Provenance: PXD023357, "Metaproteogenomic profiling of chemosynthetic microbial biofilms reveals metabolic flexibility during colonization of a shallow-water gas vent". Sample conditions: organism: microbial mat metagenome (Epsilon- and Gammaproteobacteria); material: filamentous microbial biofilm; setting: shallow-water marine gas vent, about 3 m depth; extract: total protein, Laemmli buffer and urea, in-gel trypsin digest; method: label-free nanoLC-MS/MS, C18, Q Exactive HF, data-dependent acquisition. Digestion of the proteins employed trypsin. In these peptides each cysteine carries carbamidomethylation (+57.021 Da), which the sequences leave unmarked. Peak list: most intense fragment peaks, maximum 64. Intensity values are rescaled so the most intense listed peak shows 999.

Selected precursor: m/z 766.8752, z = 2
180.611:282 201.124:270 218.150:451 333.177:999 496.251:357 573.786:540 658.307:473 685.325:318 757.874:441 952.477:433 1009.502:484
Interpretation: TVADHGPAVSGAHN[+0.9840]AK
Confidence: 90%
Alternative assignments: none
Modified residues: deamidation on N14 | Calculated mass: 1531.7379 Da | Mass error: -1.4 ppm | Backbone bonds with an ion: 7 of 15 | Measured neutral mass: 1531.736 Da
Peaks accounted for: 201.124 b2; 218.150 y2; 333.177 y3; 496.251 y11-H2O 2+; 573.786 y12 2+; 658.307 b14 2+; 685.325 y7; 757.874 p-H2O 2+; 952.477 y10; 1009.502 y11